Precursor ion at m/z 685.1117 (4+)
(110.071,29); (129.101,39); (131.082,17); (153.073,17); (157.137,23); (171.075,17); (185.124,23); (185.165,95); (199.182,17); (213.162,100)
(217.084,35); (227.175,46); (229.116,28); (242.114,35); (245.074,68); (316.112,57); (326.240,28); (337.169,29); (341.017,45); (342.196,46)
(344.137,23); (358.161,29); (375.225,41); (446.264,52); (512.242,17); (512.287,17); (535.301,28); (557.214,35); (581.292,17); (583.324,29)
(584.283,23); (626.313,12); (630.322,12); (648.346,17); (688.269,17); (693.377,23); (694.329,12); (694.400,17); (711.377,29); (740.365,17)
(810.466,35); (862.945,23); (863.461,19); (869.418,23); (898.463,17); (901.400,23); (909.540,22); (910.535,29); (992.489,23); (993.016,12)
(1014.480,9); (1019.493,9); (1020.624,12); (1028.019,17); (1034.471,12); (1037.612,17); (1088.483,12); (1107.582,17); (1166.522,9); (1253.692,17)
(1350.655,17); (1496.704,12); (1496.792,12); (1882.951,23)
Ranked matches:
* VLLLDEATSALDNESEKVVQHALDK - confident, 99%
PTMs: none; Monoisotopic mass: 2736.4182 Da; Mass error: -0.2 ppm; Bond coverage: 14 of 24; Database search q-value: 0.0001; Source protein: ATP-binding cassette sub-family B member 5 (ABCB5, G1T050); Order not shown by the fragments: V1-L2, L4-E6, L11-D12, N13-E14, S15-E16, K17-V19, L23-K25
Fragment annotation:
- H immonium, 110.07
- y1-H2O, 129.10
- a2, 185.17
- b2, 213.16
- int DEA, 316.11
- b3, 326.24
- int LDE, 358.16
- y3, 375.23
- y4, 446.26
- y5, 583.32
- y6-H2O, 693.38
- y6, 711.38
- y13-NH3²⁺, 740.37
- y15²⁺, 862.95
- y16²⁺, 898.46
- y18²⁺, 992.49
- y19-NH3²⁺, 1019.49
- y19²⁺, 1028.02
- y9, 1037.61
- y11, 1253.69
- y13, 1496.79
- y17, 1882.95

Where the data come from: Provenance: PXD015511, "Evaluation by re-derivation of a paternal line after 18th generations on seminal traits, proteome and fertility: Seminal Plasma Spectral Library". Sample species: Oryctolagus cuniculus. Sample details: strain: paternal line R; material: seminal plasma; extract: 1D SDS-PAGE gel slices, in-gel trypsin digest. Cleavage enzyme: trypsin. Data were collected on TripleTOF 5600.